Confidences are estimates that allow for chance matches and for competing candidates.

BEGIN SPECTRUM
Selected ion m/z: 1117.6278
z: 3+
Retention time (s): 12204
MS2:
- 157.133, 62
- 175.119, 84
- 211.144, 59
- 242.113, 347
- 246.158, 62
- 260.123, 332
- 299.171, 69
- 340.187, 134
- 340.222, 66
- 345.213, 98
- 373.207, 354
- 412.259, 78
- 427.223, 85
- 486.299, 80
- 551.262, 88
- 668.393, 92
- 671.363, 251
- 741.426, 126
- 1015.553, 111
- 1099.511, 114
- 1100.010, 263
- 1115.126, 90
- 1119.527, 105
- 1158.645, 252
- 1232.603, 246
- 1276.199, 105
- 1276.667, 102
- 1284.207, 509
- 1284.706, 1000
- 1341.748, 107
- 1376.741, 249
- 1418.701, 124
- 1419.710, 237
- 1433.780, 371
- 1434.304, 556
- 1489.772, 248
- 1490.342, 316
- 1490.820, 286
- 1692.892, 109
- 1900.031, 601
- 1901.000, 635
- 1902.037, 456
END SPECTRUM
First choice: STAILGQIPLESLKPAQQVFASTLNAELALAR, 0.90
Modifications: none; Formula: C150H252N40O46; Theoretical neutral mass: 3349.8609 Da; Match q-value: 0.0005; Species: Pseudomonas aeruginosa; Neutral mass: 3349.862 Da; Residues whose order the peaks leave open: S1-A3, G6-Q7, P9-K14, P15-V19, F20-A21, S22-L30
Matched peaks:
175.12: y1
242.11: b3-H2O
246.16: y2
260.12: b3
299.17: internal LGQ
340.19: internal PLE
345.21: a4
373.21: b4
486.30: b5
668.39: internal PLESLK
671.36: b7
1158.65: y11
1284.21: y24(2+)
1284.71: y24(2+) M+1
1376.74: y13
1900.03: y18

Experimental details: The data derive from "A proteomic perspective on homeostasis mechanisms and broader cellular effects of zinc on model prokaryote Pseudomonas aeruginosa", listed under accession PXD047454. Source species: Pseudomonas aeruginosa PAO1. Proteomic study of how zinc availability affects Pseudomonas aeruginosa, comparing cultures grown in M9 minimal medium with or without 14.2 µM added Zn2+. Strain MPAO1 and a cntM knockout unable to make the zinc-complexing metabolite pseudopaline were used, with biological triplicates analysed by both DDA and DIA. The sample: material: cells; medium: M9 minimal medium; time: 16 h (mid-log phase). Proteins were digested with trypsin. The experiment used Q Exactive as its mass spectrometer.